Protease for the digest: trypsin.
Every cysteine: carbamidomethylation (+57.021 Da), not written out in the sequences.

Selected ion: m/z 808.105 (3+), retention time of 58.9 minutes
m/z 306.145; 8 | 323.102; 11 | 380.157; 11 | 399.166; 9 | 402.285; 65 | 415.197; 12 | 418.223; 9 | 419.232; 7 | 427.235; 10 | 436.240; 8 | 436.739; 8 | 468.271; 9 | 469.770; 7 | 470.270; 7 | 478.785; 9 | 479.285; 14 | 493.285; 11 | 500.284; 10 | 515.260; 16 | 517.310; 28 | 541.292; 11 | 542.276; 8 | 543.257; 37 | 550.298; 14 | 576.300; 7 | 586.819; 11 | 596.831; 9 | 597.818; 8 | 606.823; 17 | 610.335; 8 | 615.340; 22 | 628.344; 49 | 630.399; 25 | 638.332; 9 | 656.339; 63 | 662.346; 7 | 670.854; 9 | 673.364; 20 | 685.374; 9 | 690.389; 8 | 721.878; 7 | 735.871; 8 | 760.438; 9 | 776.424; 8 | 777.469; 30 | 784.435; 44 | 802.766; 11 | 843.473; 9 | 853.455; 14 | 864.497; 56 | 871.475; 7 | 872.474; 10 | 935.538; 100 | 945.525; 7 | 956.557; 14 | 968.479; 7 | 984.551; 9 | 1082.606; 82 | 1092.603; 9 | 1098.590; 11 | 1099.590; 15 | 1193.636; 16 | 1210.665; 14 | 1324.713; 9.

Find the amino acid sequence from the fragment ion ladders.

The precursor's neutral mass is 2421.293 Da, given m/z 808.105 and charge 3+.

y-ion ladder, read starting at the C-terminus, from H2O plus a proton (19.018):
y 402.285: +383.267 = a gap that this step does not resolve
y 517.310: +115.025 = D
y 630.399: +113.089 = L/I
y 777.469: +147.070 = F
y 864.497: +87.028 = S
y 935.538: +71.041 = A
y 1082.606: +147.068 = F
y 1210.665: +128.059 = Q
y 1324.713: +114.048 = N
Whole peptide (MH+) minus the last y ion: 1097.59 = a gap that this step does not resolve

Reading the b ions from the N-terminus, with a proton (1.007) as the start:
b 415.197: +414.190 = a gap that this step does not resolve
b 543.257: +128.060 = Q
b 656.339: +113.082 = L/I
b 784.435: +128.096 = K
b 871.475: +87.040 = S
b 984.551: +113.076 = L/I
b 1098.590: +114.039 = N

Sequence with mass gaps: [414.190 Da]QLKSLNNQFASFLD[383.267 Da]. L = Leu or Ile.

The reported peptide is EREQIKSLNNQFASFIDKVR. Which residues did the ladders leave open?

414.190 Da is ERE, whose residues add up to 414.186.
383.267 Da is KVR, whose residues add up to 383.264.
The whole peptide comes to 2421.276 Da, against 2421.293 measured.

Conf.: very high
Explained peaks: 402.285 y3; 517.310 y4; 630.399 y5; 777.469 y6; 864.497 y7; 935.538 y8; 468.271 y8++; 1082.606 y9; 1210.665 y10; 1324.713 y11; 776.424 y13++; 415.197 b3; 543.257 b4; 656.339 b5; 784.435 b6; 871.475 b7; 436.240 b7++; 984.551 b8; 1098.590 b9; 606.823 b10++; 670.854 b11++; 500.284 y4-NH3; 760.438 y6-NH3; 1193.636 y10-NH3; 596.831 y10-H2O++; 638.332 b5-H2O; 853.455 b7-H2O; 427.235 b7-H2O++; 541.292 b9-NH3++; 597.818 b10-H2O++; 662.346 b11-NH3++; 735.871 b12-NH3++; 515.260 a4; 628.344 a5; 843.473 a7; 956.557 a8; 306.145 internal FAS; 419.232 internal ASFI; 436.739 b7++ 13C; 1099.590 b9 13C